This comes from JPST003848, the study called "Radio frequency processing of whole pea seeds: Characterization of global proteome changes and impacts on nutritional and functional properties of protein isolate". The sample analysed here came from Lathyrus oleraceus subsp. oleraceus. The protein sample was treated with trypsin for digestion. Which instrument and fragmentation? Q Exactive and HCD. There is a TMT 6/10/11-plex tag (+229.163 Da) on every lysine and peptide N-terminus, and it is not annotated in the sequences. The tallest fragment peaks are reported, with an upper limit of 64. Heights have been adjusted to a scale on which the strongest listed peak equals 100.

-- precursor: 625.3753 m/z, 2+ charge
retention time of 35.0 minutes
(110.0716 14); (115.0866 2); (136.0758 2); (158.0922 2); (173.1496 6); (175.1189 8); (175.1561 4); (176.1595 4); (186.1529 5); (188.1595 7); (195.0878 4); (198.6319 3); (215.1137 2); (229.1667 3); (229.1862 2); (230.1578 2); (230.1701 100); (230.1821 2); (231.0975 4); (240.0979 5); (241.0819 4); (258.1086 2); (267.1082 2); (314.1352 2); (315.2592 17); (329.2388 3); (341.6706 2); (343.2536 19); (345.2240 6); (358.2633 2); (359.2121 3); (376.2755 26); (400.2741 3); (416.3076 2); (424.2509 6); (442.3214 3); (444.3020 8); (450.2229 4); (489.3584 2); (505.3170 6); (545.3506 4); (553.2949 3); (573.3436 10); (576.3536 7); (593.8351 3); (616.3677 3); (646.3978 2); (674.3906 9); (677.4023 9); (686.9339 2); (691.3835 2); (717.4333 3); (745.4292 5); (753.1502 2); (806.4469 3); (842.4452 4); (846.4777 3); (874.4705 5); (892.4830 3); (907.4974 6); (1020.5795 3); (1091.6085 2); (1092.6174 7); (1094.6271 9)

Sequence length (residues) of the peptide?
A total of 7 residues.

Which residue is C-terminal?
It is lysine (K).

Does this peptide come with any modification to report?
No reportable modification.

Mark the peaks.
- 230.1701: intact tag
- 315.2592: a1
- 343.2536: b1
- 358.2633: y1-H2O
- 376.2755: y1
- 416.3076: a2
- 444.3020: b2
- 505.3170: y2
- 545.3506: a3
- 573.3436: b3
- 576.3536: y3
- 616.3677: parent-H2O^2
- 646.3978: a4
- 674.3906: b4
- 677.4023: y4
- 717.4333: a5
- 745.4292: b5
- 806.4469: y5
- 846.4777: a6
- 874.4705: b6
- 907.4974: y6

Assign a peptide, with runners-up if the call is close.
1. LTETAEK: 99%

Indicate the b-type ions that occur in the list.
b1, b2, b3, b4, b5 and b6.

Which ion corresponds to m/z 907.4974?
At m/z 907.4974: y6, corresponding to the last 6 residues (TETAEK), charge 1+.

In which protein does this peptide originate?
Stromal 70 kDa heat shock-related protein, chloroplastic (HSP70, Q02028, Pisum sativum), residues 323 to 329; the same sequence is also encoded elsewhere (other genes: 2).

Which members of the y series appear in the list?
y1, y2, y3, y4, y5 and y6.